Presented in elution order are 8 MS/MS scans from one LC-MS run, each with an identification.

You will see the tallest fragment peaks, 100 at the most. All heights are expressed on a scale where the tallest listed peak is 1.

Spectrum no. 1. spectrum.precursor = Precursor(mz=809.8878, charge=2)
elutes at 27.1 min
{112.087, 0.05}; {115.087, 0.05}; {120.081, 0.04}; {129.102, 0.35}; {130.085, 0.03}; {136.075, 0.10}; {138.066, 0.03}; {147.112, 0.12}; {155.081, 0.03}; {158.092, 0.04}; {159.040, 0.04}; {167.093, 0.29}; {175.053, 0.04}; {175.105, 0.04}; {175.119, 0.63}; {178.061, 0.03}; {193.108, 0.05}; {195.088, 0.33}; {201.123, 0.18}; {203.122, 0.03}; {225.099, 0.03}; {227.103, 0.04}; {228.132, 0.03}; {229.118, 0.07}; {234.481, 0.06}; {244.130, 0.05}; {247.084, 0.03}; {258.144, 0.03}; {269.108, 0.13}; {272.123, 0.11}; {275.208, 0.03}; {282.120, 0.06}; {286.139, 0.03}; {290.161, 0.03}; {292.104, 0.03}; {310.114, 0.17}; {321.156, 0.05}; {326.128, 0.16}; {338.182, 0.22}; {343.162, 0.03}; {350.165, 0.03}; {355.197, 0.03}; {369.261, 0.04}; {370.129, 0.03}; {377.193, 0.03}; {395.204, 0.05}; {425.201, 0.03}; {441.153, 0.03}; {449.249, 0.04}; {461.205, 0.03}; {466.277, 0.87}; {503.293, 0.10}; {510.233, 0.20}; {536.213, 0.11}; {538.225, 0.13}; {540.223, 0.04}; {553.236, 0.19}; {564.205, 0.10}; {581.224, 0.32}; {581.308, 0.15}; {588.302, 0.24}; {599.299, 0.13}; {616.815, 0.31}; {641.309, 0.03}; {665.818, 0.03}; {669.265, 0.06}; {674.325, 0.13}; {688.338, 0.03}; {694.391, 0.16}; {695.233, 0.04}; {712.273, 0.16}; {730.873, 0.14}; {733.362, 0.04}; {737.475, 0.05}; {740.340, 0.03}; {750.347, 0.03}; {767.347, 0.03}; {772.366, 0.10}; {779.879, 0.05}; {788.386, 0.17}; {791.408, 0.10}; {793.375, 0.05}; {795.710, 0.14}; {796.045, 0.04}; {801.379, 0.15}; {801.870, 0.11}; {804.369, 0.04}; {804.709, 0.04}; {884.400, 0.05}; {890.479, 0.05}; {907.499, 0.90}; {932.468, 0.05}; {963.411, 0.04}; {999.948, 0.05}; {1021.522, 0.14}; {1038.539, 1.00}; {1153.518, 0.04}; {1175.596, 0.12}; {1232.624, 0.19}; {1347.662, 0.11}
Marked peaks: y1 +R = 175.119, y2 +Y = 338.182, y3 +K = 466.277, y4 +D = 581.308, y5 +L = 694.391, y7 +VN = 907.499, y8 +M = 1038.539, y9 +H = 1175.596, y9^2 = 588.302, y10 +G = 1232.624, y10^2 = 616.815, y11 +D = 1347.662, y11^2 = 674.325, y12^2 +I = 730.873, b1 +[+43.0058]-D = 159.040, b2 +I = 272.123, b5 +DGH = 581.224, b6 +M = 712.273, b11^2 = 641.309, y1-NH3 = 158.092, y2-NH3 = 321.156, y3-NH3 = 449.249, y6-NH3 = 791.408, y7-NH3 = 890.479, y8-NH3 = 1021.522, y11-NH3^2 = 665.818, a2 = 244.130, a5 = 553.236, precursor-NH3^2 = 801.379, internal GH-CO = 167.093, internal GH = 195.088, internal ID-CO = 201.123, internal NL = 228.132, internal ID = 229.118, internal HM = 269.108, internal IDG = 286.139, internal DGH = 310.114, internal GHM = 326.128, internal NLD = 343.162, internal DGHM = 441.153, imm. R-NH3 = 112.087, imm. Y = 136.075
Potential peptides:
* [+43.0058]-DIDGHMVNLDKYR: 99%

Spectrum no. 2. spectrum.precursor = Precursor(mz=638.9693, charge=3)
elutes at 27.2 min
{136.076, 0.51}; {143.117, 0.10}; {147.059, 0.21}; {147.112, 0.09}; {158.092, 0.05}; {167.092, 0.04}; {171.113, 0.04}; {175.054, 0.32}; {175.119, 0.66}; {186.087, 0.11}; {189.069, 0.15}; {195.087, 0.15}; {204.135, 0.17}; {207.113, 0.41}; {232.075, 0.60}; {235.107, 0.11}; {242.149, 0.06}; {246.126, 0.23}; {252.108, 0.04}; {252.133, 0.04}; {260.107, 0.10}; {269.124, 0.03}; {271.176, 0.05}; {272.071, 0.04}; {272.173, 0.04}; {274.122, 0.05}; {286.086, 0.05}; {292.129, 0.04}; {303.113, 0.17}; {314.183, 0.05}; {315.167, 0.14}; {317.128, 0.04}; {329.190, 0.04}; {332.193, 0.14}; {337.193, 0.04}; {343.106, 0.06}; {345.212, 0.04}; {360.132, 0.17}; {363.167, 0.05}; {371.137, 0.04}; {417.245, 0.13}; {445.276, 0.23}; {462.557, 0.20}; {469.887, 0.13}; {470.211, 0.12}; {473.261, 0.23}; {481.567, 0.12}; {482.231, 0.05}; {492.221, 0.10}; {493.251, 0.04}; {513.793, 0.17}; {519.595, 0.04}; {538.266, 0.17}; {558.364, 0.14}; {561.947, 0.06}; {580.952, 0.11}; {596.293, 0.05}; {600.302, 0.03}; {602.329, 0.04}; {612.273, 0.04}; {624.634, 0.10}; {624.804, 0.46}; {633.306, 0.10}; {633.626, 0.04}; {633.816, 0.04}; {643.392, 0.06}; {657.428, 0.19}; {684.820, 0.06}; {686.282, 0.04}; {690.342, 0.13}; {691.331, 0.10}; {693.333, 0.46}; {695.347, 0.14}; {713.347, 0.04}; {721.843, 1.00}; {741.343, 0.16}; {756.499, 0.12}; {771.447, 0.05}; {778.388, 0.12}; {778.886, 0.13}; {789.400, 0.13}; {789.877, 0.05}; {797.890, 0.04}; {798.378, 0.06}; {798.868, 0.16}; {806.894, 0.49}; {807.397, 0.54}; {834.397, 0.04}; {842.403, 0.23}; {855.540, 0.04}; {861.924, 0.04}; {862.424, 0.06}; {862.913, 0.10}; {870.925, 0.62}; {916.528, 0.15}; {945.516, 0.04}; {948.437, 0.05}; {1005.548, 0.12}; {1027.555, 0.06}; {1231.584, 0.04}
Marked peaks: y1 +R = 175.119, y3 +IE = 417.245, y6 +GSE = 690.342, y7 +V = 789.400, y8 +R = 945.516, y8^2 = 473.261, y10^2 +MD = 596.293, y11^2 +G = 624.804, y12^2 +H = 693.333, y13^2 +G = 721.843, y14^2 +L = 778.388, y15^2 +G = 806.894, y15^3 = 538.266, y16^3 +A = 561.947, y17^2 +G = 870.925, y17^3 = 580.952, b1 +[+43.0058]-M = 175.054, b2 +G = 232.075, b3 +A = 303.113, b4 +G = 360.132, y1-NH3 = 158.092, y11-NH3 = 1231.584, y12-NH3^2 = 684.820, y15-H2O^2 = 797.890, y15-NH3^2 = 798.378, y17-H2O^2 = 861.924, a1 = 147.059, internal GL-CO = 143.117, internal GH-CO = 167.092, internal GL = 171.113, internal GAG = 186.087, internal GM = 189.069, internal GH = 195.087, internal AGL = 242.149, internal GHG = 252.108, y14^2+i = 778.886, y15^2+i = 807.397, y17-H2O^2+i = 862.424
Potential peptides:
* [+43.0058]-MGAGLGHGMDRVGSEIER: 99%

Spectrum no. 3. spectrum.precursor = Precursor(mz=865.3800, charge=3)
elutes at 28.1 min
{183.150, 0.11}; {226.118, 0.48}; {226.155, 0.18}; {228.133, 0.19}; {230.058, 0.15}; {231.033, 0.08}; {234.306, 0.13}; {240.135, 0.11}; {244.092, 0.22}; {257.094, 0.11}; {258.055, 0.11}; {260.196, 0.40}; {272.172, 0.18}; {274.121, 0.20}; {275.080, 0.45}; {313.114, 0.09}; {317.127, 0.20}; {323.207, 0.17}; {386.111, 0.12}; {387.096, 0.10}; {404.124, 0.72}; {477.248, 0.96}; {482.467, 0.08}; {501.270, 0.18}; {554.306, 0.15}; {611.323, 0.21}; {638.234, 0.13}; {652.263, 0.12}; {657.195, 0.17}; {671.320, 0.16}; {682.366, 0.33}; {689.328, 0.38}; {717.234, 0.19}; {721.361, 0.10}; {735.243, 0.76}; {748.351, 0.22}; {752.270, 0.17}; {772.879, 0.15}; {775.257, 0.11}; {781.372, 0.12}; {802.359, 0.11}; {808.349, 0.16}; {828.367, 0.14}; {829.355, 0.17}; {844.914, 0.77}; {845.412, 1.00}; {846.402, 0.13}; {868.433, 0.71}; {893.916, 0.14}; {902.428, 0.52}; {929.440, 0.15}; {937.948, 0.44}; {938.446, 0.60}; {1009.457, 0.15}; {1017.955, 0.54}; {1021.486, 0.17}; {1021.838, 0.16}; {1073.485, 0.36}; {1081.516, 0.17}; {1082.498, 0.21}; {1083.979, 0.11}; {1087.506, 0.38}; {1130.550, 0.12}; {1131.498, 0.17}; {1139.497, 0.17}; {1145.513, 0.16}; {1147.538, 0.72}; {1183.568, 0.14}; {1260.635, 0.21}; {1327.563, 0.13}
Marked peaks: y2 +LK = 260.196, y4 +GC[+57.0215] = 477.248, y6 +PD = 689.328, y10 = 1147.538, y11 +L = 1260.635, y13^2 +FH = 772.879, y15^2 +GS = 844.914, y16^2 +D = 902.428, y17^2 +A = 937.948, y18^2 +C[+57.0215] = 1017.955, y19^2 +E = 1082.498, y20^2 +N = 1139.497, b2 +[+43.0058]-LC[+57.0215] = 317.127, y6-H2O = 671.320, y16-NH3^2 = 893.916, y17-NH3^2 = 929.440, y18-NH3^2 = 1009.457, y19-H2O^2 = 1073.485, internal ADG = 244.092, internal C[+57.0215]NE-H2O = 386.111, internal C[+57.0215]NE = 404.124, y15^2+i = 845.412, y17^2+i = 938.446
Potential peptides:
* [+43.0058]-LC[+57.0215]NEC[+57.0215]ADGSFHLSTRNPDGC[+57.0215]LK: 99%

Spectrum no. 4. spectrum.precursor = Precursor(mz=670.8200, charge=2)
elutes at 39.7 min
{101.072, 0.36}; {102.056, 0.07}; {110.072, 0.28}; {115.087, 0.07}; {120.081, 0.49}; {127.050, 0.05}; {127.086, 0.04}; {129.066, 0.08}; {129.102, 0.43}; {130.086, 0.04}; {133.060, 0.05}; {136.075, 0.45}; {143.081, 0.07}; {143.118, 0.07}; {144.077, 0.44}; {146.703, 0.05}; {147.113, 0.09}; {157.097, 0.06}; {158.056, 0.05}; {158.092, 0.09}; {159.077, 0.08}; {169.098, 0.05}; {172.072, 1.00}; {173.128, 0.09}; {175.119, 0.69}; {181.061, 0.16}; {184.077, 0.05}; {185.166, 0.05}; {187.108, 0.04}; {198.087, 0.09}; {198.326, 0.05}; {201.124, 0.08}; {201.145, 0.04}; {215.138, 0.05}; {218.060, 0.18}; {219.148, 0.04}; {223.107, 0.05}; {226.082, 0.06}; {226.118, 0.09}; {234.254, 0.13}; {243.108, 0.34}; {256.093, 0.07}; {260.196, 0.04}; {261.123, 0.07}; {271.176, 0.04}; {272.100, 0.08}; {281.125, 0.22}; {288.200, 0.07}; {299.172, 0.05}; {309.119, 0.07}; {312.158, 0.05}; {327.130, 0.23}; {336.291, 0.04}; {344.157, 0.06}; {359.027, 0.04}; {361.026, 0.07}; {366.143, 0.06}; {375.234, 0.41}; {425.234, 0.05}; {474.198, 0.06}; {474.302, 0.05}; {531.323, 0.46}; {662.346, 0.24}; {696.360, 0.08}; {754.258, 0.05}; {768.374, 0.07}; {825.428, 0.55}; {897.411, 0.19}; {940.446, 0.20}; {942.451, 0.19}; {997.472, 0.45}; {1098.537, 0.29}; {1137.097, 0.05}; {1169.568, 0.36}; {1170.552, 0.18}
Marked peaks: y1 +R = 175.119, y2 +L = 288.200, y3 +S = 375.234, y4 +V = 474.302, y5 +G = 531.323, y7 +YM = 825.428, y8 +D = 940.446, y9 +G = 997.472, y11 +AT = 1169.568, b1 +[+43.0058]-Q = 172.072, b2 +A = 243.108, b3 +T = 344.157, y1-NH3 = 158.092, y2-NH3 = 271.176, b2-NH3 = 226.082, b3-NH3 = 327.130, a1 = 144.077, internal GV-CO = 129.102, internal GV = 157.097, internal TG = 159.077, internal VS-H2O = 169.098, internal SL-CO = 173.128, internal VS = 187.108, internal SL = 201.124, imm. Q = 101.072, imm. Y = 136.075
Potential peptides:
* [+43.0058]-QATGDYMGVSLR: 99%

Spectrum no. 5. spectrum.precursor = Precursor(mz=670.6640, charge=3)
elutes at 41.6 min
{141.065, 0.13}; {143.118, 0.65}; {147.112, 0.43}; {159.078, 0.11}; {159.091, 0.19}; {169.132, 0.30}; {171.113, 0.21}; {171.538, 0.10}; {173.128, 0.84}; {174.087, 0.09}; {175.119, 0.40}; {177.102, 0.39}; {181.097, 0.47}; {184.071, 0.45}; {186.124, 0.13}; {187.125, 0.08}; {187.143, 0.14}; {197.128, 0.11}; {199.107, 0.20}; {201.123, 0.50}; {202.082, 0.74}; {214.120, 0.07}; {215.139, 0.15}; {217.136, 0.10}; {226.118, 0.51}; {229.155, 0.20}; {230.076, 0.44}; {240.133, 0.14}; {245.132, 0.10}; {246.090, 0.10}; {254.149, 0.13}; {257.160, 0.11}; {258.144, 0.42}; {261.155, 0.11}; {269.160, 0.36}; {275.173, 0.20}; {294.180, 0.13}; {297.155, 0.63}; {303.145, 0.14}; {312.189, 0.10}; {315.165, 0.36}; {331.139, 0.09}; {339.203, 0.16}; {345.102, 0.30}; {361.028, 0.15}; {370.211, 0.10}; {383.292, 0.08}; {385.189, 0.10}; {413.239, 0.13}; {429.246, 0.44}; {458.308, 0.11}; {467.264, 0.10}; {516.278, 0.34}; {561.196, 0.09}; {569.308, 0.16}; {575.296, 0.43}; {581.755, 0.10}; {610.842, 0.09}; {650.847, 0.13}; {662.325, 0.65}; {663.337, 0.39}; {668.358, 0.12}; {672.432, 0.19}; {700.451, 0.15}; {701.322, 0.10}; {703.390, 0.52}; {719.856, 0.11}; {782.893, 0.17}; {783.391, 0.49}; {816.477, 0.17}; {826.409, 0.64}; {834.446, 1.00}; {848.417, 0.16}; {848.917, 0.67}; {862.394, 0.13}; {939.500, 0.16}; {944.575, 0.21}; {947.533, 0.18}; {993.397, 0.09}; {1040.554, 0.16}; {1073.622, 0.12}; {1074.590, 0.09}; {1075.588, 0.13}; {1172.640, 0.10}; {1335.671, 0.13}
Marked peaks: y1 +K = 147.112, y2 +Q = 275.173, y4 +NW = 575.296, y5 +K = 703.390, y6 +I = 816.477, y7 +K = 944.575, y8 +E = 1073.622, y9^2 +F = 610.842, y10^2 +D = 668.358, y12^2 +ND = 782.893, y13^2 +M = 848.417, b2 +[+43.0058]-AS = 202.082, b3 +L = 315.165, y2-H2O = 257.160, y2-NH3 = 258.144, b2-H2O = 184.071, b3-H2O = 297.155, a2 = 174.087, internal NDD = 345.102, imm. W = 159.091
Potential peptides:
* [+43.0058]-ASLMNDDFEKIKNWQK: 99%

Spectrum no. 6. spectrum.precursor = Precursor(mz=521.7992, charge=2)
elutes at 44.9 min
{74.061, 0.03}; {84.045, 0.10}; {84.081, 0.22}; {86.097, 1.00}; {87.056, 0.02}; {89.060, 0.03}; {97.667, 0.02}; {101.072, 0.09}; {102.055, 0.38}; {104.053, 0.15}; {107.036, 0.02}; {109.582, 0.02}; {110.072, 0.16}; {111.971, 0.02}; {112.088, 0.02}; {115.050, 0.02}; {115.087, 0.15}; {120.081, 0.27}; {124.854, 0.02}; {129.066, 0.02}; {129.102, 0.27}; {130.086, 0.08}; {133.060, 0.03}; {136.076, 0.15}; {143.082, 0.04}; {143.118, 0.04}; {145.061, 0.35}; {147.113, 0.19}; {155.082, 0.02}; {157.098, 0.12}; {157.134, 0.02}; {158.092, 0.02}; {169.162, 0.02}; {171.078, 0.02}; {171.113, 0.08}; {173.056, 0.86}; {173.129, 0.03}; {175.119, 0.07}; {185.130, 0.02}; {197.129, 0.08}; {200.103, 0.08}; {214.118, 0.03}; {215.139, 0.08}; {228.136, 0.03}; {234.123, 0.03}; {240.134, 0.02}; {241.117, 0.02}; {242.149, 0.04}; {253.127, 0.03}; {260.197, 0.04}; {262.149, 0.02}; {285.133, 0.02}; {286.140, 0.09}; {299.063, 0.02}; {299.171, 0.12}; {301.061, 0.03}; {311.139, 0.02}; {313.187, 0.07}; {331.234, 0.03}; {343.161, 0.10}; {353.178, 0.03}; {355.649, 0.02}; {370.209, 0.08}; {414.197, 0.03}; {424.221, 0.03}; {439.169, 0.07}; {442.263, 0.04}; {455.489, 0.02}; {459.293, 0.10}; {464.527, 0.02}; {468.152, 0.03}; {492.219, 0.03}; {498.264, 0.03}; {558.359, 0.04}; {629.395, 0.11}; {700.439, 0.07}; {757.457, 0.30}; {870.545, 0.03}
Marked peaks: y1 +K = 147.113, y2 +L = 260.197, y3 +A = 331.234, y4 +Q = 459.293, y5 +V = 558.359, y6 +A = 629.395, y7 +A = 700.439, y8 +G = 757.457, y9 +I = 870.545, b1 +[+43.0058]-E = 173.056, b2 +I = 286.140, b3 +G = 343.161, b4 +A = 414.197, y1-H2O = 129.102, y1-NH3 = 130.086, y4-NH3 = 442.263, a1 = 145.061, internal AA-CO = 115.087, internal GA = 129.066, internal AA = 143.082, internal IG-CO = 143.118, internal AL-CO = 157.134, internal IG = 171.113, internal AL = 185.130, internal QA = 200.103, internal VQ = 228.136, internal IGA = 242.149, internal AVQ = 299.171, internal QAL = 313.187, internal AAVQ = 370.209, imm. E-H2O = 84.045, imm. K-NH3 = 84.081, imm. L/I = 86.097, imm. Q = 101.072, imm. E = 102.055
Potential peptides:
* [+43.0058]-EIGAAVQALK: 99%

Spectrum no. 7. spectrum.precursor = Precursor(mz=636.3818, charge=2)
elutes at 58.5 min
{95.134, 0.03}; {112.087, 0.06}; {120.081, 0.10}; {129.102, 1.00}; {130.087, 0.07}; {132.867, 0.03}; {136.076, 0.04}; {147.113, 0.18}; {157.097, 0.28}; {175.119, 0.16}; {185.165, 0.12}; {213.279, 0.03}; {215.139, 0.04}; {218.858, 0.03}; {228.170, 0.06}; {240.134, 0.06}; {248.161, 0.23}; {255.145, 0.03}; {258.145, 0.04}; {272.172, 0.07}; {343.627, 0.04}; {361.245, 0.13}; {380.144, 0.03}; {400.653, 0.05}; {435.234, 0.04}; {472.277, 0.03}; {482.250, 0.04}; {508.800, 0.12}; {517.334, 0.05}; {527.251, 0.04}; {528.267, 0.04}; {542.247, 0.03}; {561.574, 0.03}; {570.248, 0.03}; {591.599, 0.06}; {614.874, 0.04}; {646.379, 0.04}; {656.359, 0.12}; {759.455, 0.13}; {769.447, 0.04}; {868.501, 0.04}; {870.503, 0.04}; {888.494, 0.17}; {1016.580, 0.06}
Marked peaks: y1 +K = 147.113, y2 +T = 248.161, y3 +I = 361.245, y5 +GV = 517.334, y6 +E = 646.379, y7 +L = 759.455, y8 +E = 888.494, y9^2 +K = 508.800, b1 +[+43.0058]-L = 157.097, y1-NH3 = 130.087, y8-H2O = 870.503, a1 = 129.102, a2 = 228.170, internal IT = 215.139, internal KE-H2O = 240.134, internal KE = 258.145
Potential peptides:
* [+43.0058]-LVKELEGVITK: 99%

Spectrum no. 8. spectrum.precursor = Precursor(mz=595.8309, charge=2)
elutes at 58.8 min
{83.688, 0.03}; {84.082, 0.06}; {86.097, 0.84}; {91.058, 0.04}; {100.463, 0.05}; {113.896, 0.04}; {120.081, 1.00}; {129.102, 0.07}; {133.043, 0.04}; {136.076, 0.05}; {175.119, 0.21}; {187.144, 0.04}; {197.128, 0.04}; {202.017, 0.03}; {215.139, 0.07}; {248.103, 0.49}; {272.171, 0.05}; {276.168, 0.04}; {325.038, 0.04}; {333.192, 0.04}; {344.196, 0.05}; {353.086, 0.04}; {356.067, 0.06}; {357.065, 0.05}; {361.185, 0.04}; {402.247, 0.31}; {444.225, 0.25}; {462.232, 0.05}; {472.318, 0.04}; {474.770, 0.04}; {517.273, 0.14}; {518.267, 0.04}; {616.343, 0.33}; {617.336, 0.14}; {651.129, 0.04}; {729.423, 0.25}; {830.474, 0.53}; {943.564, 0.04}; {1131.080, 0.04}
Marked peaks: y1 +R = 175.119, y3 +VQ = 402.247, y4 +D = 517.273, y5 +V = 616.343, y6 +I = 729.423, y7 +T = 830.474, y8 +I = 943.564, b2 +[+43.0058]-GF = 248.103, b3 +I = 361.185, b4 +T = 462.232, b4-H2O = 444.225, a3 = 333.192, internal IT-CO = 187.144, internal IT-H2O = 197.128, internal IT = 215.139, imm. L/I = 86.097, imm. F = 120.081
Potential peptides:
* [+43.0058]-GFITIVDVQR: 99%

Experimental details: The sample under study is from Homo sapiens. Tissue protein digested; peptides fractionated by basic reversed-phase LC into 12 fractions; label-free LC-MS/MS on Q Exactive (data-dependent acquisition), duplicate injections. Sample details: material: lung tissue; clinical group: lung squamous cell carcinoma tumor; method: label-free LC-MS/MS, Q Exactive, basic reversed-phase fractionation; fraction: bRPLC fraction 12. Protease for the digest: trypsin. Tandem mass spectra were obtained by HCD.